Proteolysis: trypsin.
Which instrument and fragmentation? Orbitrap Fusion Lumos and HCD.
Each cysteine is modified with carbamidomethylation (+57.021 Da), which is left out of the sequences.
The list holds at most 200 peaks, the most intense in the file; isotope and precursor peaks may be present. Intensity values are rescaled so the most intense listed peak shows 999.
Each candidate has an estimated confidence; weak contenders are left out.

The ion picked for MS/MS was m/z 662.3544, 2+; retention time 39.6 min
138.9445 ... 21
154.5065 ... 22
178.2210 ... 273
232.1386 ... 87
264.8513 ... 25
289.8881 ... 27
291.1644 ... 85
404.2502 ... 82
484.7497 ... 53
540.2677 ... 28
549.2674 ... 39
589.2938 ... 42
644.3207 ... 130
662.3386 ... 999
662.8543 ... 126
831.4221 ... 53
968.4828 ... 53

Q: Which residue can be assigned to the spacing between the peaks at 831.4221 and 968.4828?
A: The residue mass of histidine (H) is 137.0589, which matches the gap of 137.0607.

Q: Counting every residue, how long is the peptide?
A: It contains 10 residues.

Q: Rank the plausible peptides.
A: {"LLEHK(+114.04)EIDGR": "99%"}

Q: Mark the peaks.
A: 232.14 (y2); 831.42 (y6); 484.75 (y7^2+); 968.48 (y7); 589.29 (y5); 549.27 (y8^2+); 540.27 (y8-H2O^2+)